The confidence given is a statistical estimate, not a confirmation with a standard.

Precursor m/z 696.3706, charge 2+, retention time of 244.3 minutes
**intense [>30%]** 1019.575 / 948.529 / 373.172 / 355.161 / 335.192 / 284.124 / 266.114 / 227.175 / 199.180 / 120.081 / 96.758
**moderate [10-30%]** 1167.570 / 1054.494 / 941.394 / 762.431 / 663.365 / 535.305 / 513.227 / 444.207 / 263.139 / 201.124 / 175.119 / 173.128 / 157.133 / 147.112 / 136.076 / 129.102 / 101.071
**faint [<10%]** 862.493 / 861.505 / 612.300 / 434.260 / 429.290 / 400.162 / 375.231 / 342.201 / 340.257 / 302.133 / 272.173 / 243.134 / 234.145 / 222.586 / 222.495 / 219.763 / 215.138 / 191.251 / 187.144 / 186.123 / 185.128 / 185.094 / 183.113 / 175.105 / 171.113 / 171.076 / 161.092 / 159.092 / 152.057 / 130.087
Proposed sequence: (ac)-ASTAASVVQTVTSK
Estimated probability: 0.99
Molecular formula: C58H102N16O23
Monoisotopic mass: 1390.7304 Da
Mass error: -2.7 ppm
Explained intensity: 50%
Bond coverage: 11 of 13
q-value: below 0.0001
Observed mass: 1390.727 Da
Labelled peaks: imm. Q (101.07), y1-H2O (129.10), y1-NH3 (130.09), y1 (147.11), internal-TV-CO (173.13), internal-TV-H2O (183.11), internal-TV (201.12), y2 (234.15), b3-H2O (284.12), b3 (302.13), y3 (335.19), b4-H2O (355.16), b4 (373.17), y4 (434.26), b5 (444.21), b6-H2O (513.23), y5 (535.31), b7-H2O (612.30), y6 (663.37), y7 (762.43), y8 (861.51), y9 (948.53), y10 (1019.58)

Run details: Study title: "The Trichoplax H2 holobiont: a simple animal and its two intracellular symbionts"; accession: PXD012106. The biological source of the sample is Trichoplax sp. H2. Sample details: material: whole animals. Proteins were cut into peptides with trypsin. Mass spectrometer: Q Exactive. Fragmentation method: HCD.